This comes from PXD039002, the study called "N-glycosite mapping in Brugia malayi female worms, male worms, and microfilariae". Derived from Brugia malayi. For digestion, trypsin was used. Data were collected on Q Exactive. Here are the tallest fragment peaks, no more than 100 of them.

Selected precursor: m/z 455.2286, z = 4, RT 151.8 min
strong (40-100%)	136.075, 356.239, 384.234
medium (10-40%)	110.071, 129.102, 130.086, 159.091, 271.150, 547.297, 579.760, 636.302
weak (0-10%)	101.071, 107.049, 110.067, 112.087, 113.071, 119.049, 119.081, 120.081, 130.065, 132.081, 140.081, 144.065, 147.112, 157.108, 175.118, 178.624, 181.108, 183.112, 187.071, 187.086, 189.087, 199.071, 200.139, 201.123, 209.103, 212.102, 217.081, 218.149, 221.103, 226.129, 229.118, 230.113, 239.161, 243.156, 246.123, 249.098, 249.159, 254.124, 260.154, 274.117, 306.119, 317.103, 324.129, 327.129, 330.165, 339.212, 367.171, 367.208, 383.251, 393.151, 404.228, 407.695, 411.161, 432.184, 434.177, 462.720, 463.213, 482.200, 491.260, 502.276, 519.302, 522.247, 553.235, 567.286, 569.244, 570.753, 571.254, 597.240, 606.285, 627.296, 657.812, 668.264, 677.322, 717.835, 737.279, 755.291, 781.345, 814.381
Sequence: RNIYLDTQHADSWAK
Confidence in the match: 99%
Mods: none
Precursor mass error: -0.2 ppm
Share of listed intensity explained: 83%
Backbone bonds with an ion: 12 of 14
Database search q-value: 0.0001
Protein: Prion-like-, putative (Bma-ketn-1, A0A4E9FQM8)
Residues: 2031-2045
Organism: Brugia malayi
Residues the ladder does not order: R1-N2, T7-Q8
Assignments: 101.071 immonium Q | 110.071 immonium H | 112.087 immonium R-NH3 | 129.102 y1-H2O | 130.086 y1-NH3 | 136.075 immonium Y | 147.112 y1 | 159.091 immonium W | 181.108 internal HA-CO | 187.071 internal AD | 189.087 internal DT-CO | 199.071 internal DT-H2O | 200.139 y2-H2O | 201.123 y2-NH3 | 209.103 internal HA | 212.102 internal TQ-H2O | 217.081 internal DT | 218.149 y2 | 229.118 internal LD | 230.113 internal TQ | 243.156 a2 | 246.123 internal SW-CO | 254.124 b2-NH3 | 271.150 b2 | 274.117 internal SW | 324.129 internal HAD | 330.165 internal LDT | 356.239 a3 | 367.171 internal TQH | 367.208 b3-NH3 | 384.234 b3 | 404.228 y3 | 407.695 y7++ | 411.161 internal HADS | 462.720 y8-H2O++ | 463.213 y8-NH3++ | 482.200 internal DTQH | 491.260 y4 | 519.302 a4 | 522.247 y9++ | 547.297 b4 | 570.753 y10-H2O++ | 579.760 y10++ | 606.285 y5 | 627.296 y11-H2O++ | 636.302 y11++ | 677.322 y6 | 717.835 y12++ | 814.381 y7